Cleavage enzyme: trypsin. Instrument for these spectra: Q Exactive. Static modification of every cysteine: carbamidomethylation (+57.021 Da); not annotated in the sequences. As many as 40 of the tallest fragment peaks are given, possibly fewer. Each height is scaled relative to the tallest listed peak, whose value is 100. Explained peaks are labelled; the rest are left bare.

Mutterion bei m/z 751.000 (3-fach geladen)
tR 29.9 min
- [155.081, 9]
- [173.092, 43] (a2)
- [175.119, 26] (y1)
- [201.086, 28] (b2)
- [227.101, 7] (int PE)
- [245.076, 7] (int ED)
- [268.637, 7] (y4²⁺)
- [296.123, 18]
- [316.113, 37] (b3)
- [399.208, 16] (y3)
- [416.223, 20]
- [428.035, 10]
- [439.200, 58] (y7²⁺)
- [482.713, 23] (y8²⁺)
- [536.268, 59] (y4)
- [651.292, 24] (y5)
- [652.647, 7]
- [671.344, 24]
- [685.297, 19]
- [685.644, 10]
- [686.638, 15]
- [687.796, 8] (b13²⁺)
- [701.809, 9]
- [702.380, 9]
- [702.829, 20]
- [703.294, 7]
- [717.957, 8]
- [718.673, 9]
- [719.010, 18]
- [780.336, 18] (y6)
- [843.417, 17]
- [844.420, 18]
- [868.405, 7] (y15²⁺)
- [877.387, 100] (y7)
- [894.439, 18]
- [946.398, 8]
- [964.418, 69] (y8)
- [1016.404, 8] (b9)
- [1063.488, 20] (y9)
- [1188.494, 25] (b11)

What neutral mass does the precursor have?
2249.978 Da, obtained as 3 × (m/z − 1.00728).

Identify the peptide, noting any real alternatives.
#1 AEDAENEKETAVSPEDHSHR | 0.99

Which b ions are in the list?
b2, b3, b9, b11 and b13.